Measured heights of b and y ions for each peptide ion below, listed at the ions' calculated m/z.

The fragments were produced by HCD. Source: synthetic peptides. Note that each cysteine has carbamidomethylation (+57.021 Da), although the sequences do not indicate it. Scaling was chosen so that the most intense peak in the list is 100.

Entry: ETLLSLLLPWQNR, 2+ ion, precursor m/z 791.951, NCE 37
175.119 ; intensité 14 [y(1)],
231.098 ; intensité 10 [b(2)],
289.162 ; intensité 5 [y(2)],
344.182 ; intensité 14 [b(3)],
417.220 ; intensité 4 [y(3)],
457.266 ; intensité 4 [b(4)],
544.298 ; intensité 2 [b(5)],
603.300 ; intensité 5 [y(4)],
657.382 ; intensité 2 [b(6)],
700.353 ; intensité 100 [y(5)],
770.466 ; intensité 1 [b(7)],
813.437 ; intensité 41 [y(6)],
926.521 ; intensité 38 [y(7)],
1039.605 ; intensité 18 [y(8)],
1126.637 ; intensité 42 [y(9)],
1239.721 ; intensité 11 [y(10)],
1352.805 ; intensité 2 [y(11)]

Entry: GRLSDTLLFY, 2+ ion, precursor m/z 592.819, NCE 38
182.081 ; intensité 37 [y(1)],
315.664 ; intensité 2 [b(6)++],
327.214 ; intensité 1 [b(3)],
329.150 ; intensité 39 [y(2)],
372.206 ; intensité 1 [b(7)++],
414.246 ; intensité 1 [b(4)],
502.282 ; intensité 1 [b(9)++],
529.273 ; intensité 36 [b(5)],
630.321 ; intensité 42 [b(6)],
656.365 ; intensité 1 [y(5)],
743.405 ; intensité 100 [b(7)],
856.489 ; intensité 83 [b(8)],
1003.557 ; intensité 9 [b(9)]

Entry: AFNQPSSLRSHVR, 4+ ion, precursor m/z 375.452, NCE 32
175.119 ; intensité 43 [y(1)],
206.127 ; intensité 1 [y(3)++],
219.113 ; intensité 9 [b(2)],
274.187 ; intensité 6 [y(2)],
327.693 ; intensité 4 [y(5)++],
333.156 ; intensité 3 [b(3)],
346.865 ; intensité 8 [y(9)+++],
384.235 ; intensité 12 [y(6)++],
411.246 ; intensité 4 [y(3)],
427.751 ; intensité 34 [y(7)++],
471.267 ; intensité 61 [y(8)++],
498.278 ; intensité 11 [y(4)],
519.794 ; intensité 100 [y(9)++],
583.823 ; intensité 8 [y(10)++],
640.845 ; intensité 5 [y(11)++],
654.379 ; intensité 1 [y(5)]

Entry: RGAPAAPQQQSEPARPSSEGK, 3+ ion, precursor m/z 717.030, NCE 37
147.113 ; intensité 5 [y(1)],
204.134 ; intensité 16 [y(2)],
262.651 ; intensité 2 [b(6)++],
285.167 ; intensité 4 [b(3)],
311.177 ; intensité 2 [b(7)++],
333.177 ; intensité 1 [y(3)],
375.206 ; intensité 2 [b(8)++],
420.209 ; intensité 2 [y(4)],
439.236 ; intensité 3 [b(9)++],
453.257 ; intensité 16 [b(5)],
464.746 ; intensité 11 [y(9)++],
503.265 ; intensité 2 [b(10)++],
524.294 ; intensité 100 [b(6)],
529.267 ; intensité 1 [y(10)++],
546.781 ; intensité 1 [b(11)++],
572.783 ; intensité 2 [y(11)++],
604.294 ; intensité 7 [y(6)],
621.347 ; intensité 1 [b(7)],
749.405 ; intensité 22 [b(8)],
760.395 ; intensité 1 [y(7)],
773.398 ; intensité 4 [b(15)++],
813.398 ; intensité 3 [y(15)++],
831.432 ; intensité 2 [y(8)],
877.464 ; intensité 12 [b(9)],
928.485 ; intensité 36 [y(9)],
973.477 ; intensité 7 [b(19)++],
1001.988 ; intensité 3 [b(20)++],
1005.522 ; intensité 2 [b(10)],
1057.527 ; intensité 8 [y(10)],
1092.554 ; intensité 1 [b(11)],
1144.559 ; intensité 19 [y(11)],
1221.597 ; intensité 3 [b(12)],
1272.618 ; intensité 9 [y(12)],
1400.676 ; intensité 4 [y(13)],
1528.735 ; intensité 3 [y(14)]

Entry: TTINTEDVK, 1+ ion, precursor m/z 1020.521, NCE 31
147.113 ; intensité 27 [y(1)],
246.181 ; intensité 28 [y(2)],
490.251 ; intensité 29 [y(4)],
591.298 ; intensité 31 [y(5)],
705.341 ; intensité 49 [y(6)],
775.347 ; intensité 100 [b(7)],
874.415 ; intensité 35 [b(8)]

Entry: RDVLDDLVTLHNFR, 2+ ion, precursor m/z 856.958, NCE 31
175.119 ; intensité 27 [y(1)],
272.135 ; intensité 17 [b(2)],
322.187 ; intensité 7 [y(2)],
371.204 ; intensité 4 [b(3)],
436.230 ; intensité 8 [y(3)],
484.288 ; intensité 7 [b(4)],
573.289 ; intensité 8 [y(4)],
599.315 ; intensité 95 [b(5)],
639.346 ; intensité 7 [b(11)++],
671.859 ; intensité 4 [y(11)++],
696.367 ; intensité 13 [b(12)++],
714.342 ; intensité 100 [b(6)],
769.902 ; intensité 9 [b(13)++],
778.907 ; intensité 6 [y(13)++],
787.421 ; intensité 12 [y(6)],
886.489 ; intensité 9 [y(7)],
926.494 ; intensité 9 [b(8)],
999.573 ; intensité 88 [y(8)],
1027.542 ; intensité 4 [b(9)],
1114.600 ; intensité 68 [y(9)],
1140.626 ; intensité 14 [b(10)],
1229.627 ; intensité 9 [y(10)],
1277.685 ; intensité 4 [b(11)],
1342.711 ; intensité 7 [y(11)],
1441.780 ; intensité 15 [y(12)],
1538.796 ; intensité 8 [b(13)],
1556.807 ; intensité 12 [y(13)]

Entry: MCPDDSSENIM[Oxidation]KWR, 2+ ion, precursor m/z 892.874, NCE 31
175.119 ; intensité 7 [y(1)],
292.078 ; intensité 38 [b(2)],
361.198 ; intensité 8 [y(2)],
489.293 ; intensité 6 [y(3)],
504.158 ; intensité 1 [b(4)],
540.269 ; intensité 1 [y(8)++],
583.785 ; intensité 4 [y(9)++],
619.185 ; intensité 2 [b(5)],
636.329 ; intensité 6 [y(4)],
641.298 ; intensité 9 [y(10)++],
698.812 ; intensité 4 [y(11)++],
747.338 ; intensité 100 [y(12)++],
749.413 ; intensité 3 [y(5)],
827.353 ; intensité 18 [y(13)++],
863.456 ; intensité 7 [y(6)],
992.498 ; intensité 4 [y(7)],
1079.530 ; intensité 8 [y(8)],
1149.419 ; intensité 1 [b(10)],
1166.562 ; intensité 10 [y(9)],
1281.589 ; intensité 7 [y(10)],
1396.616 ; intensité 5 [y(11)],
1493.669 ; intensité 41 [y(12)]

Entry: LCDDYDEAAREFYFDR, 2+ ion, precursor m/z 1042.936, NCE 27
175.119 ; intensité 67 [y(1)],
274.122 ; intensité 7 [b(2)],
290.146 ; intensité 3 [y(2)],
389.149 ; intensité 2 [b(3)],
437.214 ; intensité 6 [y(3)],
504.176 ; intensité 5 [b(4)],
552.267 ; intensité 3 [y(8)++],
587.786 ; intensité 17 [y(9)++],
600.278 ; intensité 3 [y(4)],
652.307 ; intensité 96 [y(10)++],
709.820 ; intensité 3 [y(11)++],
747.346 ; intensité 12 [y(5)],
782.266 ; intensité 6 [b(6)],
791.352 ; intensité 100 [y(12)++],
848.866 ; intensité 65 [y(13)++],
876.389 ; intensité 5 [y(6)],
906.379 ; intensité 14 [y(14)++],
911.309 ; intensité 2 [b(7)],
986.394 ; intensité 4 [y(15)++],
1053.383 ; intensité 1 [b(9)],
1174.564 ; intensité 2 [y(9)],
1209.484 ; intensité 4 [b(10)],
1303.607 ; intensité 3 [y(10)],
1338.527 ; intensité 7 [b(11)],
1485.595 ; intensité 2 [b(12)],
1648.658 ; intensité 2 [b(13)],
1795.727 ; intensité 4 [b(14)],
1910.754 ; intensité 21 [b(15)]

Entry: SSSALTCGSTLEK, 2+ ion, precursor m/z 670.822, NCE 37
147.113 ; intensité 15 [y(1)],
175.071 ; intensité 25 [b(2)],
262.103 ; intensité 10 [b(3)],
276.155 ; intensité 18 [y(2)],
333.140 ; intensité 16 [b(4)],
389.239 ; intensité 21 [y(3)],
397.689 ; intensité 2 [y(7)++],
446.225 ; intensité 4 [b(5)],
448.213 ; intensité 4 [y(8)++],
490.287 ; intensité 18 [y(4)],
577.319 ; intensité 11 [y(5)],
634.341 ; intensité 45 [y(6)],
794.371 ; intensité 57 [y(7)],
895.419 ; intensité 100 [y(8)],
1008.503 ; intensité 39 [y(9)],
1079.540 ; intensité 11 [y(10)],
1166.572 ; intensité 10 [y(11)]

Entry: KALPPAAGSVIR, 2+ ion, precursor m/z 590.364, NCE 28
175.119 ; intensité 21 [y(1)],
200.139 ; intensité 4 [b(2)],
288.203 ; intensité 5 [y(2)],
313.223 ; intensité 29 [b(3)],
385.730 ; intensité 6 [y(8)++],
410.276 ; intensité 5 [b(4)],
434.256 ; intensité 100 [y(9)++],
490.798 ; intensité 7 [y(10)++],
531.325 ; intensité 3 [y(5)],
602.362 ; intensité 3 [y(6)],
673.399 ; intensité 3 [y(7)],
770.452 ; intensité 23 [y(8)],
867.505 ; intensité 75 [y(9)],
980.589 ; intensité 8 [y(10)]